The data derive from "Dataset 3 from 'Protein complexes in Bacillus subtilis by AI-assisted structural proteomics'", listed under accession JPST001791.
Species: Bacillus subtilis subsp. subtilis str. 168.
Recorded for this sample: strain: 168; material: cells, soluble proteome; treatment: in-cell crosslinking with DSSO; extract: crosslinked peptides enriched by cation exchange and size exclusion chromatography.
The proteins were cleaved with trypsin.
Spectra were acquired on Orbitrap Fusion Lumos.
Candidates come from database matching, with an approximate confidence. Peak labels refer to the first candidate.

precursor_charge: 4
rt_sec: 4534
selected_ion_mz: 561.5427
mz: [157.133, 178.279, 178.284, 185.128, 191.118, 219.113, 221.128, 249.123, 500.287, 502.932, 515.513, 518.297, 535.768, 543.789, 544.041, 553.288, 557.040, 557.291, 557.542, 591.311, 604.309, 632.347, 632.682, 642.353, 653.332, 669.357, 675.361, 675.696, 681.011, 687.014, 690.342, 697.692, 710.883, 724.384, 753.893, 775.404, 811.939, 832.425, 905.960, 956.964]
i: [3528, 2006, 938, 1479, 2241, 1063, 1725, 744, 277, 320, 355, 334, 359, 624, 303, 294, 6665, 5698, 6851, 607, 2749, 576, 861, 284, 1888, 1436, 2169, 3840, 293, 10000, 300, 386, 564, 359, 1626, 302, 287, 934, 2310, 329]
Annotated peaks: 642.353 [y10^2] | 710.883 [y11^2] | 775.404 [y12^2] | 832.425 [y13^2] | 905.960 [y14^2] | 604.309 [y14^3] | 653.332 [y15^3] | 687.014 [y16^3] | 515.513 [y16^4] | 185.128 [b2] | 157.133 [a2] | 557.040 [precursor-18^4] | 557.291 [precursor-17^4] | 221.128 [int. TF-28] | 249.123 [int. TF] | 557.542 [precursor-17^4 iso1]
Candidate sequences:
#1 ALTFFNEHELTYLRDFVK [0.90]
Mods: none | Molecular formula: C106H155N25O29 | Mass error: -0.2 ppm | Intensity explained: 68% | Bonds covered: 7 of 17 | Source protein: Glucose-6-phosphate isomerase (pgi, P80860) | Protein positions: 11-28 | Species: Bacillus subtilis | Observed mass: 2242.142 Da